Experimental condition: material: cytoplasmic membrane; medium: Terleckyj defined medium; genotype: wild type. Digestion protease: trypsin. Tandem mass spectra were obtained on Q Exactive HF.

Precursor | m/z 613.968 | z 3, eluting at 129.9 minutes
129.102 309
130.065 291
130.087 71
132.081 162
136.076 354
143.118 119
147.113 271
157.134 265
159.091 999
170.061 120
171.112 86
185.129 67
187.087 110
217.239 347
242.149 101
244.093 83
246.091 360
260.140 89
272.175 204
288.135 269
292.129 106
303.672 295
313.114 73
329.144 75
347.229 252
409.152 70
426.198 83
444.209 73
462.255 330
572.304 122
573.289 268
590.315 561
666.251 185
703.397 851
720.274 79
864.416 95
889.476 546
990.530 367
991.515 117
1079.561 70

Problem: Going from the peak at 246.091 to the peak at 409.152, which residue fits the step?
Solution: Gap of 163.061 observed, consistent with residue mass 163.063 for tyrosine (Y).

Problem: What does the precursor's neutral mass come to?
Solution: It comes to 1838.882 Da, via (m/z − 1.00728) × 3.

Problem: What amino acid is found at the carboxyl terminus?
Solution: Lysine (K)

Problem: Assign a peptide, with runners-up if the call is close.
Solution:
- MNYQEALTWIQDSLK 99%

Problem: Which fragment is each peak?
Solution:
129.102: y1-H2O
130.087: y1-NH3
136.076: Y immonium
147.113: y1
157.134: int(AL-CO)
159.091: W immonium
185.129: int(AL)
242.149: int(IQ)
244.093: int(QD)
246.091: b2
260.140: int(TW-CO)
288.135: int(TW)
292.129: int(YQ)
329.144: int(QEA)
347.229: y3
409.152: b3
444.209: int(IQDS)
462.255: y4
572.304: y5-H2O
573.289: y5-NH3
590.315: y5
666.251: b5
703.397: y6
720.274: b6-NH3
889.476: y7
990.530: y8